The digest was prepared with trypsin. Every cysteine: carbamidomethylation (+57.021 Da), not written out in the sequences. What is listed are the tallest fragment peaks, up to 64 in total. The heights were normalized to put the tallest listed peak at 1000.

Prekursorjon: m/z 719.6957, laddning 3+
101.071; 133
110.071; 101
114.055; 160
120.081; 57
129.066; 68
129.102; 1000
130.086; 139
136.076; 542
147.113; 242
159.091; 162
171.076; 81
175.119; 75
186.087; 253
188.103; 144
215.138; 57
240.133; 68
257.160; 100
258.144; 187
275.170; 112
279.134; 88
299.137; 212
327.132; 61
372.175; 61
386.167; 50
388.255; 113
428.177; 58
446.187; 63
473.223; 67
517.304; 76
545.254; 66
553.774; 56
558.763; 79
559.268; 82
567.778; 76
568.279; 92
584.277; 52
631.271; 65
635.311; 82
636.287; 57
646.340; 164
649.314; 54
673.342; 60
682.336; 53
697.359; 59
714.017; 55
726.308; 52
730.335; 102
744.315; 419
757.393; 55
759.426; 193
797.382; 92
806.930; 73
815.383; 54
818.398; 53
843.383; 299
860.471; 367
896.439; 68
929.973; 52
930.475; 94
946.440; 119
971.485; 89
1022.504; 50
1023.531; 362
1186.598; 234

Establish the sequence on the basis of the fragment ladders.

Precursor (3+) at m/z 719.6957: neutral mass 2156.065 Da.

Here is the y series, read from the C-terminus and starting from water plus a proton (19.018):
y1 147.113: +128.095 = K
y2 275.170: +128.057 = Q
y3 388.255: +113.085 = L/I
y4 517.304: +129.049 = E
y5 646.340: +129.036 = E
y6 759.426: +113.086 = L/I
y7 860.471: +101.045 = T
y8 1023.531: +163.060 = Y
y9 1186.598: +163.067 = Y
From the final y ion to the whole peptide (MH+): 970.47 = a gap, not read here

Reading the b ions from the N-terminus, with a proton (1.007) as the start:
b1 114.055: +113.048 = A with the terminal +42.01
b2 171.076: +57.021 = G
b3 299.137: +128.061 = Q
b4 386.167: +87.030 = S
b? 744.315: +358.148 = a gap, not read here
b? 843.383: +99.068 = V
b? 971.485: +128.102 = K

Combined: (+42.01)-AGQS[gap 358.148]VKYYTLEELQK. These steps give only the mass of each gap. Mass does not tell L from I, so L stands for either.

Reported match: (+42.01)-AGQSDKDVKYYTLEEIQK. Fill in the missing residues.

DKD weighs 358.149, for the gap of 358.148.
Peptide mass: 2156.064 Da (calculated).

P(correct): 0.99
Peak annotations: 147.11 [y1 +K]; 275.17 [y2 +Q]; 388.26 [y3 +I]; 517.30 [y4 +E]; 646.34 [y5 +E]; 759.43 [y6 +L]; 860.47 [y7 +T]; 1023.53 [y8 +Y]; 1186.60 [y9 +Y]; 929.97 [y15++]; 1022.50 [y17++ +GQ]; 114.06 [b1 +(+42.01)-A]; 171.08 [b2 +G]; 299.14 [b3 +Q]; 386.17 [b4 +S]; 744.32 [b7 +DKD]; 843.38 [b8 +V]; 971.49 [b9 +K]; 567.78 [b10++ +Y]; 649.31 [b11++ +Y]; 129.10 [y1-H2O]; 130.09 [y1-NH3]; 257.16 [y2-H2O]; 258.14 [y2-NH3]; 726.31 [b7-H2O]; 558.76 [b10-H2O++]; 559.27 [b10-NH3++]; 815.38 [a8]; 714.02 [precursor-NH3+++]; 186.09 [internal GQ]; 215.14 [internal TL]; 327.13 [internal YY]; 372.18 [internal LEE]; 446.19 [internal SDKD]; 473.22 [internal TLEE]; 101.07 [Q immonium]; 136.08 [Y immonium]; 568.28 [b10++ isotope]; 930.48 [y15++ isotope]